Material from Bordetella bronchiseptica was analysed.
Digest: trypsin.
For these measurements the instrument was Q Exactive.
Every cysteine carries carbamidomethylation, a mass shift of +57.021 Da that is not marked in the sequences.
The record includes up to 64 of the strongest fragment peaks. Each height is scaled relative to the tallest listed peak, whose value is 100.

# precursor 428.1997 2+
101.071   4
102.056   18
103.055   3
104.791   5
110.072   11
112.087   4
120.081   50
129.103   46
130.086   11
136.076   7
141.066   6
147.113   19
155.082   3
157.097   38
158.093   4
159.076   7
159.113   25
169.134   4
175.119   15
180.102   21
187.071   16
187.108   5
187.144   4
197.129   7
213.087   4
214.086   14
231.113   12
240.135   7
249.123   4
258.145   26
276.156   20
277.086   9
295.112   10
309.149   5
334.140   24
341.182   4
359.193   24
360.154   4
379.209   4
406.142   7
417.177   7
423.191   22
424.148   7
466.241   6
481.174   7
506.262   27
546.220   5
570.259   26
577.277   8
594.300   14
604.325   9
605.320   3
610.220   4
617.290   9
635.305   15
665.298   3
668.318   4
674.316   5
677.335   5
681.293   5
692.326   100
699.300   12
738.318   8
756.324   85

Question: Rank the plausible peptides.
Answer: VGEFM(+15.99)EK
Match confidence: confident, 99%

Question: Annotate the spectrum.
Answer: y6-CH4SO (692.33), y6 (756.32), immonium F (120.08), a2 (129.10), b2 (157.10), y4-CH4SO (506.26), y4 (570.26), a3 (258.15), y3-CH4SO (359.19), internal GEF (334.14), y3 (423.19), y2 (276.16), y1 (147.11), immonium E (102.06), internal GE (187.07), y5-CH4SO (635.31), y5 (699.30), y1-NH3 (130.09), internal FM(+15.99) (295.11), internal M(+15.99)E (277.09), y6-H2O (738.32), internal GEFM(+15.99) (481.17), internal GE-CO (159.08), y5-H2O (681.29)

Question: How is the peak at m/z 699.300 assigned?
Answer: Assignment for m/z 699.300: y5, i.e. the last 5 residues (EFMEK), charge 1+.

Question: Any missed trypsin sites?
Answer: No missed cleavages.

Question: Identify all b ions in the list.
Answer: b2.